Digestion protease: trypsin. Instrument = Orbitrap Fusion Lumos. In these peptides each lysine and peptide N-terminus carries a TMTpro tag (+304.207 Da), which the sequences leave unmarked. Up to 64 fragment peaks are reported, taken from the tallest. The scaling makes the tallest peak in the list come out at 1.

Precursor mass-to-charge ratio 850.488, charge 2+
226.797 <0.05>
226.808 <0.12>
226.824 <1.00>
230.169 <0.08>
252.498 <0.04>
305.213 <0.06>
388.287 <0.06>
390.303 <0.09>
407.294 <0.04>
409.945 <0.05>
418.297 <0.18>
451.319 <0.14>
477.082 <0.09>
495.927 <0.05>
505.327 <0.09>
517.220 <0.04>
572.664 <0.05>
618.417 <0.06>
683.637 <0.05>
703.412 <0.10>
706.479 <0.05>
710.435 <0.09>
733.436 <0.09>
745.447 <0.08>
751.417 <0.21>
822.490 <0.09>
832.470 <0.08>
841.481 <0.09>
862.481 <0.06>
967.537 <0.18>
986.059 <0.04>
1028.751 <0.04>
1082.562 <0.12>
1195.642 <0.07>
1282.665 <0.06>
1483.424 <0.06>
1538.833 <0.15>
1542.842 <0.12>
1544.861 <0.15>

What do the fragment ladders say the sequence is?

The precursor, m/z 850.488 with charge state 2+, has neutral mass 1698.961 Da.

y series, read from the C-terminus, starting from water plus a proton (19.018):
y1 451.319: +432.301 = K(+304.21)
y? 710.435: +259.116 = tentatively C + R, or M + Q, order unknown
y? 967.537: +257.102 = tentatively A + W, or E + Q, order unknown
y? 1082.562: +115.025 = maybe D
y? 1195.642: +113.080 = L/I
y? 1282.665: +87.023 = S
Interval from the last y ion to the full peptide (MH+): 417.30 = L/I with the terminal +304.21

Starting from a proton (1.007), the b series reads from the N-terminus:
b1 418.297: +417.290 = L/I with the terminal +304.21
b2 505.327: +87.030 = S
b3 618.417: +113.090 = L/I
b4 733.436: +115.019 = maybe D
b5 862.481: +129.045 = E

The complement of y 710.435 lies 128.06 from b 862.481: Q

Reading, N- to C-terminus: LSL[115.019]EQ[259.116]K (unresolved stretches are given as masses). Leu and Ile weigh the same, so both are written L.

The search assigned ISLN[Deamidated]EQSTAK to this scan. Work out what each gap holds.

N[Deamidated] accounts for the 115.019 gap (calc. 115.027).
STA accounts for the 259.116 gap (calc. 259.117).
Total: 1698.965 Da calculated, 1698.961 Da from the precursor.

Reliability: confident, 99%
Fragment annotation:
ion	m/z
y1	451.32
y4	710.44
y6	967.54
y7	1082.56
y8	1195.64
y9	1282.67
b1	418.30
b2	505.33
b3	618.42
b4	733.44
b5	862.48
a1	390.30
p-H2O++	841.48
intact tag	305.21